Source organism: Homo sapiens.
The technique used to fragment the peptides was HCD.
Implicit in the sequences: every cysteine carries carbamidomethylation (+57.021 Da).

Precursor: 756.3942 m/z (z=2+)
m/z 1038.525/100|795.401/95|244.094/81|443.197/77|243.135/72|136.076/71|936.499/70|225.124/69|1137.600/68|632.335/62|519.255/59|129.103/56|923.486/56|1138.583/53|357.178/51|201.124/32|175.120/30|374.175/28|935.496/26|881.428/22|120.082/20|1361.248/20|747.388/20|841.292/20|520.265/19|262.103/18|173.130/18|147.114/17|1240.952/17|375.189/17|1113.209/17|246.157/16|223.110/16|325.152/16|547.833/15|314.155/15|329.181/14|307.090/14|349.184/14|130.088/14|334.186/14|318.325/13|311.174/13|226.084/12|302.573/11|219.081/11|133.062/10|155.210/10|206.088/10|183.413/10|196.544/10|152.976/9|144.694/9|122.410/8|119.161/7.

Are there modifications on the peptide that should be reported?
No, none.

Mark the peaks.
- 175.120: y1 +R
- 246.157: y2 +A
- 519.255: y5 +GES
- 632.335: y6 +I
- 795.401: y7 +Y
- 923.486: y8 +K
- 1038.525: y9 +D
- 1137.600: y10 +V
- 262.103: b3 +SSS
- 375.189: b4 +I
- 244.094: b3-H2O
- 357.178: b4-H2O
- 747.388: precursor-H2O(2+)
- 173.130: int. SI-CO
- 201.124: int. SI
- 136.076: imm(Y)

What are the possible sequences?
SSSIVDKYIGESAR - 99%

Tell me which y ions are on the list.
y1, y2, y5, y6, y7, y8, y9 and y10.

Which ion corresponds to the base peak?
m/z 1038.525, ion y9, the last 9 residues (DKYIGESAR), charge 1+.